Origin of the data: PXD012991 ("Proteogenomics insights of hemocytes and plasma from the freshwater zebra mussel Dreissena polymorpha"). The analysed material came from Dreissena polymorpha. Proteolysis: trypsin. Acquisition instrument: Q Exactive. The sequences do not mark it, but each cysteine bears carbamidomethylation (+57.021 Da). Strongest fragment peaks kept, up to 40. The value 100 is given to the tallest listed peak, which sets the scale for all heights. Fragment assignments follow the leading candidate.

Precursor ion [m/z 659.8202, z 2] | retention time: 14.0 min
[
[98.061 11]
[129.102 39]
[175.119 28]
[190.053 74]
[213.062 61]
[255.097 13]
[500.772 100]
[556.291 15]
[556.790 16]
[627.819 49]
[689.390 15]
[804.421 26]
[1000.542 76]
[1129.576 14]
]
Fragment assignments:
175.119	y1
689.390	y5
804.421	y6
1000.542	y8
500.772	y8^2+
1129.576	y9
190.053	b1
556.291	y9-18^2+
556.790	y9-17^2+
255.097	b2-64
627.819	precursor-64^2+
Putative IDs:
#1 [Acetyl]-M[Oxidation]EPVDKEKER (confidence 99%)
Chemical formula: C54H91N15O21S
Explained intensity: 79%
Bond coverage: 5 of 9
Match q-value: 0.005
Neutral mass: 1317.626 Da
Order taken from the database: P3-V4, K6-E9